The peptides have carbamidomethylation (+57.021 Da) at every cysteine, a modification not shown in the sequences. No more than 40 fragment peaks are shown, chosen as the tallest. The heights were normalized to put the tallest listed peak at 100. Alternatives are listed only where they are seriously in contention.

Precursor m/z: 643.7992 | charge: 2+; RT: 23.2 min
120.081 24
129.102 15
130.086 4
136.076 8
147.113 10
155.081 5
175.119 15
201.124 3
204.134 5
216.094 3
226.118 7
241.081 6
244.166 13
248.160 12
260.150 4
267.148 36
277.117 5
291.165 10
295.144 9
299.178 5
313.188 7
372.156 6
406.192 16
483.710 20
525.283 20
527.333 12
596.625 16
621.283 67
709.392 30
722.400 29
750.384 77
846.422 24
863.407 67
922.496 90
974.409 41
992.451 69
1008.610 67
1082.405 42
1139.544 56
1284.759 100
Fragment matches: imm F (120.08), y1-H2O (129.10), y1-NH3 (130.09), y1 (147.11), y2 (204.13), a2 (267.15), y3 (291.17), b2 (295.14), y4 (406.19), y6 (621.28), y8 (863.41), y9 (992.45)
Sequence: FFEEISQDSGK
Certainty: 99%
Modified residues: none
Explained intensity: 32%
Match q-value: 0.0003
From protein: Eukaryotic release factor 1 (CHLRE_13g587050v5, Q8VZZ5)
Protein positions: 289-299
Observed mass: 1285.584 Da
Order not shown by the fragments: E4-I5, S6-Q7

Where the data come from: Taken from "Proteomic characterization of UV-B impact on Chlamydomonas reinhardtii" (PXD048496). Source species: Chlamydomonas reinhardtii. Experimental condition: material: cells, membrane-enriched pellet; treatment: control (UV-B blocked); time: 16 h; medium: High Salt Medium. The digestion used trypsin. The spectra were recorded on Q Exactive HF.